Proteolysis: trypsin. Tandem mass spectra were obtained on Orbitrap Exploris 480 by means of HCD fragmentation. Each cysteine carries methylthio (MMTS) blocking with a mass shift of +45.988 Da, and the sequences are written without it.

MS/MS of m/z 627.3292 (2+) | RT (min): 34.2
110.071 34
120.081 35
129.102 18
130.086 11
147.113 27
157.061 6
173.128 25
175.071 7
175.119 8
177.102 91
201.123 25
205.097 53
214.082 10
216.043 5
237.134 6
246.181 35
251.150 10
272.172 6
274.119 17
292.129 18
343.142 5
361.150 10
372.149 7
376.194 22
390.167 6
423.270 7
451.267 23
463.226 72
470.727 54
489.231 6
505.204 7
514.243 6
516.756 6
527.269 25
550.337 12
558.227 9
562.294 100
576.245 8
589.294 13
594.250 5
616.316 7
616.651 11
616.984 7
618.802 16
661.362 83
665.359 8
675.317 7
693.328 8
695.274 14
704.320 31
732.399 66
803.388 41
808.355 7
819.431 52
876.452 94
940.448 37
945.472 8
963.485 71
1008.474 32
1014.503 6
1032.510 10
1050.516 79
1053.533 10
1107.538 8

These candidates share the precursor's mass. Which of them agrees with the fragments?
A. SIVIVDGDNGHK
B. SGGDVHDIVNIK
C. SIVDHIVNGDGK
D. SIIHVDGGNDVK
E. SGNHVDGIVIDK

D, sequence SIIHVDGGNDVK.

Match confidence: 0.99
Matched peaks:
110.071 → imm(H)
129.102 → y1-H2O
130.086 → y1-NH3
147.113 → y1
173.128 → a2
201.123 → b2
246.181 → y2
423.270 → a4
451.267 → b4
470.727 → y9++
527.269 → y10++
550.337 → b5
589.294 → y6
665.359 → b6
704.320 → y7
803.388 → y8
940.448 → y9
1008.474 → b10
1053.533 → y10
1107.538 → b11